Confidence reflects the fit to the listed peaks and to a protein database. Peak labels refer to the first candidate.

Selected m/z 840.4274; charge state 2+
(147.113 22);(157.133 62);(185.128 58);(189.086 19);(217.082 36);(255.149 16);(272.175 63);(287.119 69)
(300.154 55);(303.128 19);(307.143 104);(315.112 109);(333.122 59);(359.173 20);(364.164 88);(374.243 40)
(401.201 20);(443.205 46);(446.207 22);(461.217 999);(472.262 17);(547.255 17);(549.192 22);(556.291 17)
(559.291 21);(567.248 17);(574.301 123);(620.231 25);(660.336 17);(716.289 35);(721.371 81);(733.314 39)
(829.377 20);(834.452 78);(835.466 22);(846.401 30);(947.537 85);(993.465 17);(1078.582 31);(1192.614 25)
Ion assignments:
| m/z | ion |
|---|---|
| 147.113 | y1+ |
| 307.143 | y2+ |
| 364.164 | y3+ |
| 461.217 | y4+ |
| 574.301 | y5+ |
| 721.371 | y6+ |
| 834.452 | y7+ |
| 947.537 | y8+ |
| 1078.582 | y9+ |
| 1192.614 | y10+ |
| 185.128 | b2+ |
| 300.154 | b3+ |
| 401.201 | b4+ |
| 733.314 | b7+ |
| 846.401 | b8+ |
| 443.205 | y4-H2O+ |
| 716.289 | b7-NH3+ |
| 829.377 | b8-NH3+ |
| 157.133 | a2+ |
| 189.086 | internal TS |
| 217.082 | internal DT |
| 303.128 | internal TSN |
| 315.112 | internal PGC[+57.0215] |
| 333.122 | internal SNM |
| 359.173 | internal NML |
| 374.243 | internal LLF |
| 446.207 | internal SNML |
Matches: {"IADTSNMLLFIPGC[+57.0215]K": 0.99}
Mods: carbamidomethylation on C14 | Theoretical neutral mass: 1678.8422 Da | Precursor error: -1.2 ppm | Share of listed intensity explained: 87% | Neutral mass: 1678.840 Da | Stretches of unproven order: I1-A2

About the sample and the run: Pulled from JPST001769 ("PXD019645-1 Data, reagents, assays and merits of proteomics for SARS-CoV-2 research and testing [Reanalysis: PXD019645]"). The proteins were cleaved with trypsin. Acquisition instrument: Orbitrap Fusion Lumos.